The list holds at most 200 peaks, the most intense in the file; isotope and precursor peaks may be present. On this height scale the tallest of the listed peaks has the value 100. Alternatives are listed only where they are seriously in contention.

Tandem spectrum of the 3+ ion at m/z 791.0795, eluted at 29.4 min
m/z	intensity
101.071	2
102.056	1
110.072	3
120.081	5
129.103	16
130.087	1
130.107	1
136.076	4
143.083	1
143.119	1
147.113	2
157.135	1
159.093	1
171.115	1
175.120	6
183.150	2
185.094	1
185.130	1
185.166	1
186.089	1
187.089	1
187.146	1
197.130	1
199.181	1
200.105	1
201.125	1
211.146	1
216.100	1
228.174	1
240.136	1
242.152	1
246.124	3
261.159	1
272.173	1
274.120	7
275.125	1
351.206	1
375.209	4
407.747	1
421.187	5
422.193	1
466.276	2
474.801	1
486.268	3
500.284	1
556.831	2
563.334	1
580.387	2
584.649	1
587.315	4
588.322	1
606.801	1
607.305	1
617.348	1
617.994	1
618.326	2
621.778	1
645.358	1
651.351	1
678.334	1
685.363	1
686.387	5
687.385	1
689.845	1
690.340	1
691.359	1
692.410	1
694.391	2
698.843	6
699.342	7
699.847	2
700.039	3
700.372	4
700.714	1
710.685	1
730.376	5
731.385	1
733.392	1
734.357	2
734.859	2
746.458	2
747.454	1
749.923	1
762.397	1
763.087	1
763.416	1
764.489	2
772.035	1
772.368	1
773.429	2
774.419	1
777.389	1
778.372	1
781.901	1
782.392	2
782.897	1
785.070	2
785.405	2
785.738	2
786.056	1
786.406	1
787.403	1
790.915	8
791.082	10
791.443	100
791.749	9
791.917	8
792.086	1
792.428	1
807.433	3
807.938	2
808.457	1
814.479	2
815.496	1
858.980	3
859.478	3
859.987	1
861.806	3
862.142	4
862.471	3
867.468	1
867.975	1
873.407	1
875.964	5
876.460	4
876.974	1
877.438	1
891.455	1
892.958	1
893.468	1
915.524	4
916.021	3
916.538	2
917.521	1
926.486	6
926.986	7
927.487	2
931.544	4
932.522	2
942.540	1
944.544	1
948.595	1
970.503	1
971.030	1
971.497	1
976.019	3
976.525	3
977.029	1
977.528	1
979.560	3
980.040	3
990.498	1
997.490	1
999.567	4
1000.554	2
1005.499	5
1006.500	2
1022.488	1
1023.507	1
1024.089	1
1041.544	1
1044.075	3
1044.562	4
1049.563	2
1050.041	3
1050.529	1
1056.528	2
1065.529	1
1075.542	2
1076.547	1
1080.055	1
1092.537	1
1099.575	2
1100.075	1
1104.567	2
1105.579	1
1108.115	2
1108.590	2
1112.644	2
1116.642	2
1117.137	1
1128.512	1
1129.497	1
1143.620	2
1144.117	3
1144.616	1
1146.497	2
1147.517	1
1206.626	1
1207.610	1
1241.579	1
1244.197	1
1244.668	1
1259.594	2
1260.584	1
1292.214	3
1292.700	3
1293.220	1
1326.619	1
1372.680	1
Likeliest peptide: SWFVTHDDGTILGQKVTPVDR (99%)
Mods: none | Formula: C106H163N29O33 | Calculated mass: 2370.1968 Da | Matched intensity: 26% | Protein's organism: Nitratidesulfovibrio vulgaris
Fragment ions: 175.120 (y1) | 486.268 (y4) | 587.315 (y5) | 686.387 (y6) | 814.479 (y7) | 407.747 (y7^2+) | 942.540 (y8) | 999.567 (y9) | 500.284 (y9^2+) | 1112.644 (y10) | 556.831 (y10^2+) | 692.410 (y13^2+) | 749.923 (y14^2+) | 807.433 (y15^2+) | 875.964 (y16^2+) | 926.486 (y17^2+) | 976.019 (y18^2+) | 1049.563 (y19^2+) | 700.039 (y19^3+) | 274.120 (b2) | 421.187 (b3) | 873.407 (b7) | 1146.497 (b10) | 1259.594 (b11) | 1372.680 (b12) | 892.958 (b16^2+) | 1041.544 (b19^2+) | 1241.579 (b11-18) | 246.124 (a2) | 785.070 (prec-18^3+) | 791.082 (prec^3+) | 101.071 (imm. Q) | 110.072 (imm. H) | 120.081 (imm. F) | 159.093 (imm. W) | 275.125 (b2 13C) | 422.193 (b3 13C) | 588.322 (y5 13C) | 687.385 (y6 13C) | 700.372 (y19^3+ 13C) | 785.405 (prec-18^3+ 13C) | 785.738 (prec-18^3+ 13C2) | 807.938 (y15^2+ 13C) | 876.460 (y16^2+ 13C) | 926.986 (y17^2+ 13C) | 927.487 (y17^2+ 13C2) | 976.525 (y18^2+ 13C) | 977.029 (y18^2+ 13C2) | 977.528 (y18^2+ 13C3)
Probably mixed in: AAVKPIPSIAQEQITIDRDGKPSALFIAGR, charge 4, m/z 791.45; its peaks: 143.083 (b2) | 242.152 (b3) | 563.334 (y5) | 580.387 (b6) | 747.454 (y7) | 931.544 (y9) | 948.595 (b10)

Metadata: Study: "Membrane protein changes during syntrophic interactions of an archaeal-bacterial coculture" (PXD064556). The study covers Nitratidesulfovibrio vulgaris str. Hildenborough and Methanococcus maripaludis S2. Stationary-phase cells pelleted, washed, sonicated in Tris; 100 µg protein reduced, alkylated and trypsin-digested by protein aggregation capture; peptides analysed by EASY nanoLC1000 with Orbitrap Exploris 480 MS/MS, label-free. Proteins were proteolysed with trypsin. Fragmentation by HCD; spectra measured on Orbitrap Exploris 480.